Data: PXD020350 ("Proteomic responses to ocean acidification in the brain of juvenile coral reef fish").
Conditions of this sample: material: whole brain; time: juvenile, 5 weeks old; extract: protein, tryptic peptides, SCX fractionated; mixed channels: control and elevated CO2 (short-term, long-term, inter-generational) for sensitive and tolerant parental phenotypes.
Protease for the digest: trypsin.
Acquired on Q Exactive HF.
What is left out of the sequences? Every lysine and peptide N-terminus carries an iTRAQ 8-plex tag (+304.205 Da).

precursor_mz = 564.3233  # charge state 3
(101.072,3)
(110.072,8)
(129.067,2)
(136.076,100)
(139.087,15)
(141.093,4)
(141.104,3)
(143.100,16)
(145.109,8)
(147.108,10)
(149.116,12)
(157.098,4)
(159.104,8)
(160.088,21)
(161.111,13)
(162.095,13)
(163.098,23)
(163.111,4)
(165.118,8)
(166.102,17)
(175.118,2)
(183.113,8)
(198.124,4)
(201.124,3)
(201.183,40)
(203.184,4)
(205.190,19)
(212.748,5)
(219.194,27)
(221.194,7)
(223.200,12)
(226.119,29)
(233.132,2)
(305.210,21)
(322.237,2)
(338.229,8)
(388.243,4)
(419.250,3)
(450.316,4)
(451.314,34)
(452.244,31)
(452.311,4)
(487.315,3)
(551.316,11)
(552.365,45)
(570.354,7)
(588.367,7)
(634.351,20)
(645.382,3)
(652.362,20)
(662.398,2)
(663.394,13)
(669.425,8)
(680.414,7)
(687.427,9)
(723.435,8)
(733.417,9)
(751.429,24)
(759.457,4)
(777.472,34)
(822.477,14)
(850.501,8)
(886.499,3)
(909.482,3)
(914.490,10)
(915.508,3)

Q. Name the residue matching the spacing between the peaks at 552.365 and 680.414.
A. The spacing of 128.049 matches glutamine (Q), whose residue mass is 128.059.

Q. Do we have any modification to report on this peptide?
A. Yes, this peptide carries oxidation on M1.

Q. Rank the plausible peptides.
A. M(ox)VTVYPQTK (confidence 0.85); alternatively M(ox)LSVYPQTK (confidence 0.10)
The evidence is split between these peptides.

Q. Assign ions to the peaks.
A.
- 451.314: y1
- 552.365: y2
- 680.414: y3
- 777.472: y4
- 452.244: b1
- 551.316: b2
- 652.362: b3
- 751.429: b4
- 914.490: b5
- 663.394: y3-NH3
- 759.457: y4-H2O
- 487.315: b2-CH4SO
- 634.351: b3-H2O
- 687.427: b4-CH4SO
- 733.417: b4-H2O
- 723.435: a4
- 886.499: a5
- 183.113: VT-H2O internal
- 198.124: PQ-CO internal
- 201.124: VT internal
- 226.119: PQ internal
- 101.072: imm Q
- 136.076: imm Y
- 305.210: whole tag

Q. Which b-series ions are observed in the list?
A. b1, b2, b3, b4 and b5.

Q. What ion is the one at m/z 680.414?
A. m/z 680.414 is y3: the last 3 residues (QTK), charge 1+.